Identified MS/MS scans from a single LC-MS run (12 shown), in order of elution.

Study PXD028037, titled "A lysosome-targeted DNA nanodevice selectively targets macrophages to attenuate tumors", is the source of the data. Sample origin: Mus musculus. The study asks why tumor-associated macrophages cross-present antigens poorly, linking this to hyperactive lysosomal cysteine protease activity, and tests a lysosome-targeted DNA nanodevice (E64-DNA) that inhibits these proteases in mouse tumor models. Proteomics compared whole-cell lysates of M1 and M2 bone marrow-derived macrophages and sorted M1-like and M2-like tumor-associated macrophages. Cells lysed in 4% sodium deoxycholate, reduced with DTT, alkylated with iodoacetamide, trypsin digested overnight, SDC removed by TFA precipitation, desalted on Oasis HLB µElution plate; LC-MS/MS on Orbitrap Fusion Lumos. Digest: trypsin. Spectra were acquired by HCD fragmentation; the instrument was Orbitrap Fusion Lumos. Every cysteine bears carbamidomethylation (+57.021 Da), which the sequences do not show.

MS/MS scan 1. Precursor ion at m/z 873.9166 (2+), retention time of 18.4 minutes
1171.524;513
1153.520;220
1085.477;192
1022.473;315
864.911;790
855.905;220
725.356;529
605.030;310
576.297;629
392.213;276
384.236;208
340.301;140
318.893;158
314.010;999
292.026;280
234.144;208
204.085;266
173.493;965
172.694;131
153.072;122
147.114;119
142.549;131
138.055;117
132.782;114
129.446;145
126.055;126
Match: VQRPEDASGGSSPSGTSK (0.90)
Matched intensity: 46%
Backbone bonds with an ion: 6 of 17
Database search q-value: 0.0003
What each peak is:
y1+: 147.114
y2+: 234.144
b3+: 384.236
y4+: 392.213
y6+: 576.297
b6+: 725.356
precursor-H2O++: 864.911
y12+: 1022.473
b12-H2O+: 1153.520
b12+: 1171.524

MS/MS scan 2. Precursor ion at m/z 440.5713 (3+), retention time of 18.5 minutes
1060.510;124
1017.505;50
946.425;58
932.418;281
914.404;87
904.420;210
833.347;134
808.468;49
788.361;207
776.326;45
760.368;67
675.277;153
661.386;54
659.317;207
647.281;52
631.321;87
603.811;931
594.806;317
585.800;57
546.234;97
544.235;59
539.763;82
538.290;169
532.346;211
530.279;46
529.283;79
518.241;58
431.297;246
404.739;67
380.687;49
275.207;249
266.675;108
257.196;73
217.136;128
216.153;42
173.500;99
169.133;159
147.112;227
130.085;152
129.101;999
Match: IMREEETGVKK (0.99)
Matched intensity: 73%
Backbone bonds with an ion: 9 of 10
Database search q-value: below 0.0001
What each peak is:
y1-H2O+: 129.101
y1-NH3+: 130.085
y1+: 147.112
y4++: 216.153
a2+: 217.136
y2-H2O+: 257.196
y5++: 266.675
y2+: 275.207
y4+: 431.297
y9-H2O++: 529.283
b4+: 530.279
y5+: 532.346
y9++: 538.290
internal-REEE: 544.235
internal-MREE: 546.234
y10-H2O++: 594.806
y10++: 603.811
a5+: 631.321
b5+: 659.317
y6+: 661.386
a6+: 760.368
b6+: 788.361
b8+: 946.425

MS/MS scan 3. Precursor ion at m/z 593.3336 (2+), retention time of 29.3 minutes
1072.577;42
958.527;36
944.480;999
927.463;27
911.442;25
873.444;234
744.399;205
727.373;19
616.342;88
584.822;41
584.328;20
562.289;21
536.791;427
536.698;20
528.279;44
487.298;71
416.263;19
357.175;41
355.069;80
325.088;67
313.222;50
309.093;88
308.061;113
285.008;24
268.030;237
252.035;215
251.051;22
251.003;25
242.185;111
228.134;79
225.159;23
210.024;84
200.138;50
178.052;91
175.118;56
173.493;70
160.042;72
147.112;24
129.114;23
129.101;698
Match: IKAEQEAQLR (0.99)
Matched intensity: 54%
Backbone bonds with an ion: 8 of 9
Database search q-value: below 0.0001
What each peak is:
Imm-R: 129.114
y1+: 175.118
internal-KA: 200.138
b2-NH3+: 225.159
b2+: 242.185
b3+: 313.222
y3+: 416.263
y4+: 487.298
y9-NH3++: 528.279
y9++: 536.791
precursor-H2O++: 584.328
precursor-NH3++: 584.822
y5+: 616.342
y6-NH3+: 727.373
y6+: 744.399
y7+: 873.444
y8-NH3+: 927.463
y8+: 944.480
y9+: 1072.577

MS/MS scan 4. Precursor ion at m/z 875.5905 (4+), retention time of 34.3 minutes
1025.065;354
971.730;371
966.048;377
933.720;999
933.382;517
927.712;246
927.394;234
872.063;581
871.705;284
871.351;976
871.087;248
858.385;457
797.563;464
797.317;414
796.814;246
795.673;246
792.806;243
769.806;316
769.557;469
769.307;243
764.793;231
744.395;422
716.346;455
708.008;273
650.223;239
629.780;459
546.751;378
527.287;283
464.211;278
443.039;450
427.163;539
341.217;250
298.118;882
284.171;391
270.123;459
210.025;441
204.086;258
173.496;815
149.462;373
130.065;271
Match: (pyro)-QWECDGENDCHDHSDEAPKNPHCTSPEHK (0.90)
Matched intensity: 43%
Backbone bonds with an ion: 9 of 28
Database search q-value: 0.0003
What each peak is:
a2+: 270.123
y2+: 284.171
b2+: 298.118
b3+: 427.163
y9++: 546.751
y12++: 716.346
y7+: 858.385
precursor-H2O++++: 871.087
y22+++: 871.351
y24+++: 933.382
y24+++ 13C: 933.720
y25+++: 971.730
y26+++: 1025.065

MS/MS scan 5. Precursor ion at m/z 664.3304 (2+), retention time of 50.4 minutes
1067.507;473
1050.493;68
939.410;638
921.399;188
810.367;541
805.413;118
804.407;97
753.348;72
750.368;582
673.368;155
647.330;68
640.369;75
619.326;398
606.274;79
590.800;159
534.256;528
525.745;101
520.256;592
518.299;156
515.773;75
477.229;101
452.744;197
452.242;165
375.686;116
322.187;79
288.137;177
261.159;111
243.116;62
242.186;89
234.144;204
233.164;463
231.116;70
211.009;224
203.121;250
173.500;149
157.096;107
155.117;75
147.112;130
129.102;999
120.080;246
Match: FLKEGFENESK (0.99)
Matched intensity: 58%
Backbone bonds with an ion: 9 of 10
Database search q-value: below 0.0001
What each peak is:
Imm-F: 120.080
y1-H2O+: 129.102
y1+: 147.112
a2+: 233.164
y2+: 234.144
internal-LK: 242.186
b2+: 261.159
y4+: 477.229
b4+: 518.299
y9-NH3++: 525.745
y9++: 534.256
y10++: 590.800
y5+: 606.274
y6+: 753.348
y7+: 810.367
y8-H2O+: 921.399
y8+: 939.410
y9-NH3+: 1050.493
y9+: 1067.507

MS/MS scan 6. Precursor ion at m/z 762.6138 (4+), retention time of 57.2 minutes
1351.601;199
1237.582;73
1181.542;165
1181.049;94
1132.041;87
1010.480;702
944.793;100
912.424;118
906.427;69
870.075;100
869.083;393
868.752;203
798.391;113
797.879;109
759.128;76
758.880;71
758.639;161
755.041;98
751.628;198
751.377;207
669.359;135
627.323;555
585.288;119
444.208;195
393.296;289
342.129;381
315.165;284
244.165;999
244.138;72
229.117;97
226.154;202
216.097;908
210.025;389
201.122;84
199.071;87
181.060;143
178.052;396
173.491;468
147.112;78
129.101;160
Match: SQVEPEDPKSQVEPEDPKSQVEPEDPK (0.90)
Matched intensity: 66%
Backbone bonds with an ion: 10 of 26
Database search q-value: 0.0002
What each peak is:
y1-H2O+: 129.101
y1+: 147.112
b2-NH3+: 199.071
internal-VE-CO: 201.122
b2+: 216.097
y2-H2O+: 226.154
internal-VE: 229.117
y2+: 244.165
b3+: 315.165
internal-PED: 342.129
b4+: 444.208
y5+: 585.288
y11++: 627.323
internal-PKSQVE: 669.359
y20+++: 755.041
y14++: 797.879
y23+++: 868.752
y23+++ 13C: 869.083
y25+++: 944.793
b9+: 1010.480
y20++: 1132.041
y21-NH3++: 1181.049
y21-NH3++ 13C: 1181.542

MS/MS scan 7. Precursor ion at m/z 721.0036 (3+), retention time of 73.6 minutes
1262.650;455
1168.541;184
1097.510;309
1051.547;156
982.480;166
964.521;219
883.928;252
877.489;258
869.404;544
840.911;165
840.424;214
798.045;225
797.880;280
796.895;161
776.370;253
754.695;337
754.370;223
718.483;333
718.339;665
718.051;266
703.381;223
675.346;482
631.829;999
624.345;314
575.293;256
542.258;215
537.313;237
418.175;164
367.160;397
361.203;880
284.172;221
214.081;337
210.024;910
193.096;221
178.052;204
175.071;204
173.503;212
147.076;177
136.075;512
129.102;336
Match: SSGYSSGWSPGGSSGVPSGPVHK (0.99)
Matched intensity: 52%
Backbone bonds with an ion: 12 of 22
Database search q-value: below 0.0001
What each peak is:
y1-H2O+: 129.102
Imm-Y: 136.075
a2+: 147.076
b2+: 175.071
b3-H2O+: 214.081
y2+: 284.172
y7++: 361.203
internal-SSGW: 418.175
y5+: 537.313
internal-PSGPVH: 575.293
y6+: 624.345
y14++: 631.829
y15++: 675.346
y7-H2O+: 703.381
y17++: 796.895
y9+: 877.489
y19++: 883.928
y10+: 964.521
y11+: 1051.547
y14+: 1262.650

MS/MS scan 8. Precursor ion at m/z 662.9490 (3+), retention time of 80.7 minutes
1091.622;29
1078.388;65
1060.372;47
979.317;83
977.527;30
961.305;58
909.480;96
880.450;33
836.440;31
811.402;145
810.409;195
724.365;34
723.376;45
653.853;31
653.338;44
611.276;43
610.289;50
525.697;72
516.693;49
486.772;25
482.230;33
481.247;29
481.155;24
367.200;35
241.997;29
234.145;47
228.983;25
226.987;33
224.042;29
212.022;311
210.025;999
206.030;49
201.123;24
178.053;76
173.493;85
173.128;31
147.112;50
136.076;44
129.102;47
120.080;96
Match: FDGCHCDSVVSLENGYK (0.99)
Matched intensity: 28%
Backbone bonds with an ion: 8 of 16
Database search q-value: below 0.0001
What each peak is:
Imm-F: 120.080
Imm-Y: 136.076
y1+: 147.112
y3+: 367.200
b8-H2O++: 481.155
y4+: 481.247
y5+: 610.289
y6+: 723.376
y7+: 810.409
y8+: 909.480
b8-H2O+: 961.305
b8+: 979.317
b9-H2O+: 1060.372
b9+: 1078.388

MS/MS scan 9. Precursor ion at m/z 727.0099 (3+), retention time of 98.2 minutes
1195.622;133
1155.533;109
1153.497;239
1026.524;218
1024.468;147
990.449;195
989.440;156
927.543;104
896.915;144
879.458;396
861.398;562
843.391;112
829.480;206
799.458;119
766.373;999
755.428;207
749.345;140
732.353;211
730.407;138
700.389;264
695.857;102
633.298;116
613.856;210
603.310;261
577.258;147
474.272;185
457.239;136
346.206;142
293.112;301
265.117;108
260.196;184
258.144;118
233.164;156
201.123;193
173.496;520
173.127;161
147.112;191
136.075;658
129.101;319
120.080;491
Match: GGSSKDTVEYEFIYEQAQK (0.99)
Matched intensity: 68%
Backbone bonds with an ion: 10 of 18
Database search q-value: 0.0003
What each peak is:
Imm-F: 120.080
y1-H2O+: 129.101
Imm-Y: 136.075
y1+: 147.112
internal-TV-CO: 173.127
internal-TV: 201.123
y2-NH3+: 258.144
internal-EY-CO: 265.117
internal-EY: 293.112
y3+: 346.206
y4-NH3+: 457.239
y4+: 474.272
b11++: 577.258
y5+: 603.310
b8+: 732.353
y6-NH3+: 749.345
y6+: 766.373
b9-H2O+: 843.391
b9+: 861.398
y7+: 879.458
b10+: 1024.468
y8+: 1026.524
b11+: 1153.497
Probably co-isolated: VEGEIKVPEVDIK (2+), giving y2+ 260.196, y6+ 700.389, b7+ 755.428, y7+ 799.458, b11+ 1195.622

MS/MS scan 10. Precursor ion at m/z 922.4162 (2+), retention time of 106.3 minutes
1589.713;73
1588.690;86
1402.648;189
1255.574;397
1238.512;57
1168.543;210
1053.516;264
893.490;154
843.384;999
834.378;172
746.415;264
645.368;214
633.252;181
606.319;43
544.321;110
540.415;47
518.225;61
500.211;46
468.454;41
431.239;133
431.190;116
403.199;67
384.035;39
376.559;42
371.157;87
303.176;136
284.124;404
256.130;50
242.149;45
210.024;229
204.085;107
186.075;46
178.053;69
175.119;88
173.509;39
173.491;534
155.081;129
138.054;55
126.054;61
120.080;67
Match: ASPGEFSDCFTTLQQR (0.99)
Matched intensity: 73%
Backbone bonds with an ion: 13 of 15
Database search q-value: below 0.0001
What each peak is:
Imm-F: 120.080
internal-PG: 155.081
y1+: 175.119
internal-LQ: 242.149
b3+: 256.130
internal-PGE: 284.124
y2+: 303.176
internal-SPGE: 371.157
internal-PGEF: 431.190
y3+: 431.239
internal-PGEFS: 518.225
y4+: 544.321
internal-PGEFSD: 633.252
y5+: 645.368
y6+: 746.415
y14-H2O++: 834.378
y14++: 843.384
y7+: 893.490
y8+: 1053.516
y9+: 1168.543
y10+: 1255.574
y11+: 1402.648

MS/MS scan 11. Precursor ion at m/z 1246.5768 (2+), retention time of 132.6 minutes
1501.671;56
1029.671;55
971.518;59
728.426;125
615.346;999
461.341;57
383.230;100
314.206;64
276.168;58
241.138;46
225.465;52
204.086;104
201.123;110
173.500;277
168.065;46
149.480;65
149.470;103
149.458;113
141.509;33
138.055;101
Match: SLLSVSSGMEGDNEDNEIPEITR (0.90)
Matched intensity: 60%
Backbone bonds with an ion: 7 of 22
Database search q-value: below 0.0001
What each peak is:
b2+: 201.123
y2+: 276.168
b3+: 314.206
b4-H2O+: 383.230
y5+: 615.346
y6+: 728.426
y8+: 971.518
y13+: 1501.671

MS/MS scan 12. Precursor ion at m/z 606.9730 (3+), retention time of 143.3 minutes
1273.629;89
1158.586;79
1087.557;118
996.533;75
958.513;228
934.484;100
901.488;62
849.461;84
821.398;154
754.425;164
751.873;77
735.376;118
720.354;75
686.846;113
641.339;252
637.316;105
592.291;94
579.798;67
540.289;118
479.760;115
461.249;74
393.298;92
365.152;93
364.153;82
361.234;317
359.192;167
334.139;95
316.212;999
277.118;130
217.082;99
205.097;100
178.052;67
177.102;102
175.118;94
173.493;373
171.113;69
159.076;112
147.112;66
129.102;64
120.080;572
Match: LGFEVDAEGFITHVER (0.99)
Matched intensity: 39%
Backbone bonds with an ion: 11 of 15
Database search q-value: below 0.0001
What each peak is:
Imm-F: 120.080
b2+: 171.113
y1+: 175.118
internal-GFE: 334.139
y8++: 479.760
y4+: 540.289
y10++: 579.798
y11++: 637.316
y5+: 641.339
y12++: 686.846
y6+: 754.425
y7+: 901.488
y8+: 958.513
y9+: 1087.557
y10+: 1158.586
y11+: 1273.629